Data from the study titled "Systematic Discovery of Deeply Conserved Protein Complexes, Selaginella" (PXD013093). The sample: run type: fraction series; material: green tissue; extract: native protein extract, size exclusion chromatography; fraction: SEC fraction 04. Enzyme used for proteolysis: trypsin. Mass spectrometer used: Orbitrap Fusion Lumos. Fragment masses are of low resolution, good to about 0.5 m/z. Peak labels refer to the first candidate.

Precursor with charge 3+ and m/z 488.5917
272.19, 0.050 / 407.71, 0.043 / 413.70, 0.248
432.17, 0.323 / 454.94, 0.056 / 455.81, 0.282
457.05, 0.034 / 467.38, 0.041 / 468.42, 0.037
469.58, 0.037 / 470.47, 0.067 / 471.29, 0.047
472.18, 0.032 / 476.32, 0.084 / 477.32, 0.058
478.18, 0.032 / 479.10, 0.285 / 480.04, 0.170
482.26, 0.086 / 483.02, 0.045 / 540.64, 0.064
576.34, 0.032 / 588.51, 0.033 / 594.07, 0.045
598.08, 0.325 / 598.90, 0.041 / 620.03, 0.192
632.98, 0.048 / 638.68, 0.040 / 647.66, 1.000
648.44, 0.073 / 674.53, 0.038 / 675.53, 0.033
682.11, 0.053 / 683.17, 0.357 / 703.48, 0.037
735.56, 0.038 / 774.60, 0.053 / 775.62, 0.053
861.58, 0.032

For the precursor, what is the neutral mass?
The value is 1462.753 Da, the product of (m/z − 1.00728) and 3.

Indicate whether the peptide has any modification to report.
None.

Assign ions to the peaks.
y(11)++ 647.66; y(12)++ 683.17; y(10)++ 598.08; y(11)+++ 432.17; y(12)+++ 455.81; b(5)-H2O or y(4)-NH3 482.26; y(2) 272.19

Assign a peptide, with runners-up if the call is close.
* VAVDDHVDNVKPR (near certain)

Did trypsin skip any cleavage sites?
Zero.

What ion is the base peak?
The m/z 647.66 peak is y(11)++, meaning the last 11 residues (VDDHVDNVKPR), charge 2+.

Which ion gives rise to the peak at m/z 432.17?
m/z 432.17, ion y(11)+++, the last 11 residues (VDDHVDNVKPR), charge 3+.